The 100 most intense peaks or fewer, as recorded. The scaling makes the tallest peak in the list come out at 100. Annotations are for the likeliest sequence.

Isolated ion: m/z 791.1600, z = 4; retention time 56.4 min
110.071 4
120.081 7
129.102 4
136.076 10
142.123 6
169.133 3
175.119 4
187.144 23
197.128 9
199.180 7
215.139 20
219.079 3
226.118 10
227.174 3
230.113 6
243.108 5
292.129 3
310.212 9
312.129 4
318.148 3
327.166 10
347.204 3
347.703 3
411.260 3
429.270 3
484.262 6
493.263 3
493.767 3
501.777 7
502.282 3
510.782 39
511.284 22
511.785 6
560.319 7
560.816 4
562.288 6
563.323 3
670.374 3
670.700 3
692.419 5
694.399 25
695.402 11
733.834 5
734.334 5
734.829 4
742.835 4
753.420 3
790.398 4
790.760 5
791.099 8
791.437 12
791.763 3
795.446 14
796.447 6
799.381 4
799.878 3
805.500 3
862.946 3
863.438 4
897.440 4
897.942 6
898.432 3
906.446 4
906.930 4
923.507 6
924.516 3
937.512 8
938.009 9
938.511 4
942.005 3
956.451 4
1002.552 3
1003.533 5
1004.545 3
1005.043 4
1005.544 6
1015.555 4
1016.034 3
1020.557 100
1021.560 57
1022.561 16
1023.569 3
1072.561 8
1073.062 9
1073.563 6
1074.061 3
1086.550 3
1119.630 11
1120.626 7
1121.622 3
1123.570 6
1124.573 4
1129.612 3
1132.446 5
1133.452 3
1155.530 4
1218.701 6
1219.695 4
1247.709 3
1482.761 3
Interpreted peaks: y1 175.12; y3 347.20; y4 484.26; y6 694.40; y6++ 347.70; y7 795.45; y8 923.51; y9 1020.56; y9++ 510.78; y10 1119.63; y10++ 560.32; y11 1218.70; b2 215.14; b4 429.27; b12 1482.76; b15++ 906.45; y9-H2O 1002.55; y9-NH3 1003.53; y9-H2O++ 501.78; b2-H2O 197.13; b3-H2O 310.21; b4-H2O 411.26; b15-H2O++ 897.44; b15-NH3++ 897.94; a2 187.14; int SM 219.08; int PQ 226.12; int TQ 230.11; int NQ 243.11; int SMV 318.15; int PQT 327.17; immonium H 110.07; immonium F 120.08; y9-H2O++ isotope 502.28; y9++ isotope 511.28; y9++ 2nd isotope 511.79; y10++ isotope 560.82; y6 isotope 695.40; y7 isotope 796.45; y8 isotope 924.52; y9 isotope 1021.56; y9 2nd isotope 1022.56; y9 3rd isotope 1023.57; y10 isotope 1120.63; y10 2nd isotope 1121.62; y11 isotope 1219.70
Peptide call: LTITQFMNHPWINQSMVVPQTPLHTAR selected as M+1
Chance of being right: 90%
Molecular formula: C142H222N40O38S2
Calculated monoisotopic mass: 3159.6110 Da
Matched intensity: 68%
Cleavages seen: 13 of 26

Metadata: Material from Homo sapiens was analysed. Peptides were produced with trypsin as the protease. The method of fragmentation was HCD.